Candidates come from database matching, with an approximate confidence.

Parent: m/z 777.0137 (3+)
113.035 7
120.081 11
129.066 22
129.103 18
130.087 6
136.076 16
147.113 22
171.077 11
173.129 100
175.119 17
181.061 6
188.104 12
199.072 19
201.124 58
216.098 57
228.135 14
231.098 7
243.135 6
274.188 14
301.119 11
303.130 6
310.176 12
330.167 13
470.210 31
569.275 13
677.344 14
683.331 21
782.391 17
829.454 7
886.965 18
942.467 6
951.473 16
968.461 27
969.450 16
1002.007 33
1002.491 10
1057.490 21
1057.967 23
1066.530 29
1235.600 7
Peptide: TNSNDDNIRAMEGEVNVC(+57.02)YK (prob. 0.90)
Error: +3.5 ppm
Cleavages seen: 9 of 19
Protein: THO complex subunit 5 (THOC5, Q13769)
Protein positions: 591-610
Taxon: Homo sapiens
Precursor neutral mass: 2328.019 Da
Order not fixed by the main ion series: T1-N2, N4-E12, G13-E14
Marked peaks: 147.113 = y1+ | 310.176 = y2+ | 470.210 = y3+ | 569.275 = y4+ | 683.331 = y5+ | 782.391 = y6+ | 968.461 = y8+ | 216.098 = b2+ | 303.130 = b3+ | 129.103 = y1-H2O+ | 130.087 = y1-NH3+ | 199.072 = b2-NH3+ | 188.104 = a2+ | 136.076 = immonium Y

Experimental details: Sampled organism(s): Homo sapiens. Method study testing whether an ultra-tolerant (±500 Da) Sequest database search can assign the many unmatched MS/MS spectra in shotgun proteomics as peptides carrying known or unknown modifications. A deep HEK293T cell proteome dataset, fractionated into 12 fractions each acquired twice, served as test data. Conditions of this sample: strain: HEK293T; material: cells; method: Q Exactive, data-dependent MS/MS. Digested with trypsin. The technique used to fragment the peptides was HCD.